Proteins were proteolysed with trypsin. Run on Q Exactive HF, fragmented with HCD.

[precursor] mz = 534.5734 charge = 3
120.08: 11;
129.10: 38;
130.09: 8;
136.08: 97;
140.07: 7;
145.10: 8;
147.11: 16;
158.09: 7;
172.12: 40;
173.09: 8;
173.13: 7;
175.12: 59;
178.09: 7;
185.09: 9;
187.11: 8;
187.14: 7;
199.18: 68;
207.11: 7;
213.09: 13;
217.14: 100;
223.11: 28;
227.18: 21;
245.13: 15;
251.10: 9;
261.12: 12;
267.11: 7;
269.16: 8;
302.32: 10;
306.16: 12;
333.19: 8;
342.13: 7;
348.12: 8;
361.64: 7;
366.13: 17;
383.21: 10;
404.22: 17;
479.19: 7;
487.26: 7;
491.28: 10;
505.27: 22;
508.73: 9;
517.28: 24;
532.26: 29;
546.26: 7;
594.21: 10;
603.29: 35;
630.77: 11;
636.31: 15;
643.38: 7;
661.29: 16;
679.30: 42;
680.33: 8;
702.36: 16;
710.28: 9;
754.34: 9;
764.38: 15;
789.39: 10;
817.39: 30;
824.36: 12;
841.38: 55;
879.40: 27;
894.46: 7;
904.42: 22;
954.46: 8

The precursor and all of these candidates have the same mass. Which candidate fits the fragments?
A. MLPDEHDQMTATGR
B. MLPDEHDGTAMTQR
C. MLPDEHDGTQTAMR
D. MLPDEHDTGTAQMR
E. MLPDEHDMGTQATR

Option A. Ion types: b and y; matched: 11 for A, 8 for B, 8 for C, 8 for D and 7 for E.

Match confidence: confident
Peak assignments: 158.09 (y1-17); 175.12 (y1); 217.14 (a2); 245.13 (b2); 333.19 (y3); 342.13 (PDE internal); 404.22 (y4); 479.19 (PDEH internal); 505.27 (y5); 508.73 (y9^2); 594.21 (PDEHD internal); 630.77 (y11^2); 636.31 (y6); 679.30 (y12^2); 764.38 (y7); 879.40 (y8)